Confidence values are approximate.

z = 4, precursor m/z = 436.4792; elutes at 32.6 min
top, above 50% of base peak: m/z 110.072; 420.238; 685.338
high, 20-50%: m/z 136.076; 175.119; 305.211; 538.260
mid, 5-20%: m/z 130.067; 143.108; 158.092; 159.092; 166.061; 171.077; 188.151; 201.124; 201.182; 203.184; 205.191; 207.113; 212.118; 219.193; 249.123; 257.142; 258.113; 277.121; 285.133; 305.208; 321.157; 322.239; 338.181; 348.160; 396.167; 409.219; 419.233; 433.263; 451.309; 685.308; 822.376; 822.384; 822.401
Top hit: (+304.21)-DITSSIHFEAYR 99%
Formula: C71[13C]7H119N20[15N]O24
Theoretical neutral mass: 1741.8942 Da
Error: -3.7 ppm
Bonds covered: 6 of 11
Taxon: Felis catus
Precursor neutral mass: 1741.888 Da
Order not shown by the fragments: I2-I6, H7-F8
Interpreted peaks: 175.119 [y1] | 338.181 [y2] | 409.219 [y3] | 538.260 [y4] | 822.384 [y6] | 420.238 [b1] | 158.092 [y1-17] | 321.157 [y2-17] | 201.124 [int(SI)] | 285.133 [int(HF)] | 110.072 [H immonium] | 136.076 [Y immonium] | 305.211 [whole tag]

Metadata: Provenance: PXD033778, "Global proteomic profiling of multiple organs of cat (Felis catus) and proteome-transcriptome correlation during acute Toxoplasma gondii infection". In terms of species, the sample is from Felis catus. Cats were orally infected with Toxoplasma gondii PRU cysts or given PBS, and six organs were harvested on day 7 post-infection. iTRAQ 8-plex proteomics compared infected and control cats in each organ. Sample conditions: time: 7 days post-infection. The proteins were cleaved with trypsin. Run on TripleTOF 5600.